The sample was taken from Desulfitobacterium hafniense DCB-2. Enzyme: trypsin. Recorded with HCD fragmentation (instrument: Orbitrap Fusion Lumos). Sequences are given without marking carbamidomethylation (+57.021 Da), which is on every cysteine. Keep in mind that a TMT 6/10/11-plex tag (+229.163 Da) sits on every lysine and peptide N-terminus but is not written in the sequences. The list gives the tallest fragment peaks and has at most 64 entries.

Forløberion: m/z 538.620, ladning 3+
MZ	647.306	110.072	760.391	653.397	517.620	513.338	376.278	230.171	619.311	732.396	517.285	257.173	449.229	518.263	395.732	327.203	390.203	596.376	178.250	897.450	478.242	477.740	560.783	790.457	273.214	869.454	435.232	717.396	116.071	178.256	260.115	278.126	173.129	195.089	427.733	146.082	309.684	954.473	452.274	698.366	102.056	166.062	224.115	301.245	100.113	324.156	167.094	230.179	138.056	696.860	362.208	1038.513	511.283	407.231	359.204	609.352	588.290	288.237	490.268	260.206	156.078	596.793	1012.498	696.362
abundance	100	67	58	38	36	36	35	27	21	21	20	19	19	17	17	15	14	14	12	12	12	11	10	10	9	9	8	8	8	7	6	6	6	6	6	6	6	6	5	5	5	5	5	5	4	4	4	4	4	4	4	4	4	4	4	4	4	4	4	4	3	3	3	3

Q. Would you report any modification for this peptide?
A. Yes, this peptide has oxidation on M7.

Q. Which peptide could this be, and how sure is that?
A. CQEIHGM(ox)HK
Estimated confidence: 99%

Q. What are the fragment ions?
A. {"y1": 376.278, "y2": 513.338, "y2^2": 257.173, "y4": 717.396, "y4^2": 359.204, "y5^2": 427.733, "b1": 390.203, "b2": 518.263, "b3": 647.306, "b4": 760.391, "b5": 897.450, "b5^2": 449.229, "b6": 954.473, "b6^2": 477.740, "y3-CH4SO": 596.376, "y4-CH4SO": 653.397, "y4-CH4SO^2": 327.203, "y5-CH4SO": 790.457, "y5-CH4SO^2": 395.732, "a1": 362.208, "a2": 490.268, "a3": 619.311, "a4": 732.396, "a5": 869.454, "p-CH4SO^3": 517.285, "int(HG-CO)": 167.094, "int(HG)": 195.089, "E immonium": 102.056, "H immonium": 110.072, "cleaved tag": 230.171, "b6^2+i": 478.242, "p-CH4SO^3+i": 517.620}

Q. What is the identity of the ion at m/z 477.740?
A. m/z 477.740 is b6^2: the first 6 residues (CQEIHG), charge 2+.

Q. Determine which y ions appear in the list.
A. y1, y2, y4 and y5.